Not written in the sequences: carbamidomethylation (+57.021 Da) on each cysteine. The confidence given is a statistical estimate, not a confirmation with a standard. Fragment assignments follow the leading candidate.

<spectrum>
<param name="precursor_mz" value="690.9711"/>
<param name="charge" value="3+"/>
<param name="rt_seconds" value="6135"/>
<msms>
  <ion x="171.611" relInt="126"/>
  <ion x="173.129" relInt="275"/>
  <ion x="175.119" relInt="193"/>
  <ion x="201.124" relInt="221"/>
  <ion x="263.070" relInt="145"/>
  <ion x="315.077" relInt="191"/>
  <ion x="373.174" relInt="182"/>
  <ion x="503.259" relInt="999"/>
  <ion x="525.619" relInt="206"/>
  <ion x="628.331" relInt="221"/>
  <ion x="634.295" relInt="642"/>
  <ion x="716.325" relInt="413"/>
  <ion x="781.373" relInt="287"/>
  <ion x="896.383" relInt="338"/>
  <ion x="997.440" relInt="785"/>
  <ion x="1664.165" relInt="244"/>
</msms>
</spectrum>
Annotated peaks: 173.129 a2 | 175.119 y1 | 201.124 b2 | 373.174 b4 | 503.259 y4 | 634.295 y5 | 781.373 y6 | 896.383 y7 | 997.440 y8
Hits:
* SLGDVDDGDTVTDFMAQER	fairly confident, 90%
Modified residues: none
Molecular formula: C84H131N23O36S
Matched intensity: 72%
Bonds covered: 8 of 18
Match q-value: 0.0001
Neutral mass: 2069.891 Da

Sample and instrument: The sample was taken from Mus musculus. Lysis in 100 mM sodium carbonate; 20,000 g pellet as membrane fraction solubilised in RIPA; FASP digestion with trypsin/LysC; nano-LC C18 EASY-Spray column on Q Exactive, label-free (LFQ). Experimental condition: strain: F9; tumor type: teratocarcinoma; extract: membrane-enriched fraction. The peptides result from digestion with trypsin. Which instrument and fragmentation? Q Exactive and HCD.